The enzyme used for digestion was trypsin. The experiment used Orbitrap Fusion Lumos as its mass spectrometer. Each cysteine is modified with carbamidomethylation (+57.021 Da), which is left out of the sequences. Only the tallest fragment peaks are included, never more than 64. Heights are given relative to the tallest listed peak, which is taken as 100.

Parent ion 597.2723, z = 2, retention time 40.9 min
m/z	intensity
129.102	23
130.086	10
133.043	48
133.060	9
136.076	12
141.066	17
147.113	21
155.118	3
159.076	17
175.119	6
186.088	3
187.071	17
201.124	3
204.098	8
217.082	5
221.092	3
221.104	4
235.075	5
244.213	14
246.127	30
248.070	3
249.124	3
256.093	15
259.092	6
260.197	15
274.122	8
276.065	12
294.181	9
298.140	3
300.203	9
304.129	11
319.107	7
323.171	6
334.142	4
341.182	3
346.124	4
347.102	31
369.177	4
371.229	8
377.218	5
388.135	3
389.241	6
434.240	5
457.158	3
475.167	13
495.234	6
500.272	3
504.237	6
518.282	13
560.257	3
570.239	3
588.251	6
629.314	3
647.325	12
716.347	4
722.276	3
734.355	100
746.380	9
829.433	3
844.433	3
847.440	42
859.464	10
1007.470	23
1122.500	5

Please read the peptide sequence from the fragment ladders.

The precursor, m/z 597.2723 with charge state 2+, has neutral mass 1192.530 Da.

Start at 19.018 (water plus a proton) and follow the y series from the C-terminus:
y1 147.113: +128.095 = K
y2 260.197: +113.084 = L/I
y3 389.241: +129.044 = E
y4 518.282: +129.041 = E
y5 647.325: +129.043 = E
y6 734.355: +87.030 = S
y7 847.440: +113.085 = L/I
y8 1007.470: +160.030 = C(+57.02)
y9 1122.500: +115.030 = D
Mass difference, last y ion to MH+: 71.04 = A

The b ladder begins at 1.007 (a proton) and is read from the N-terminus:
b? 187.071: +186.064 = maybe W, or A + D, or E + G; order not shown
b? 347.102: +160.031 = C(+57.02)

The peptide matched here is ADCLSEEELK; its mass is calculated as 1192.528 Da. The ladders do not distinguish L from I.

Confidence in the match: very strong, 99%
Peak labels:
129.10	y1-H2O
130.09	y1-NH3
133.04	Imm-C(cam)
147.11	y1
159.08	a2
187.07	b2
201.12	LS internal
217.08	SE internal
246.13	CL-CO internal
248.07	DC-CO internal
259.09	EE internal
260.20	y2
274.12	CL internal
276.07	DC internal
319.11	a3
346.12	SEE internal
347.10	b3
371.23	y3-H2O
388.14	EEE internal
389.24	y3
475.17	SEEE internal
495.23	y8-H2O++
500.27	y4-H2O
504.24	y8++
518.28	y4
629.31	y5-H2O
647.33	y5
716.35	y6-H2O
734.36	y6
829.43	y7-H2O
847.44	y7
1007.47	y8
1122.50	y9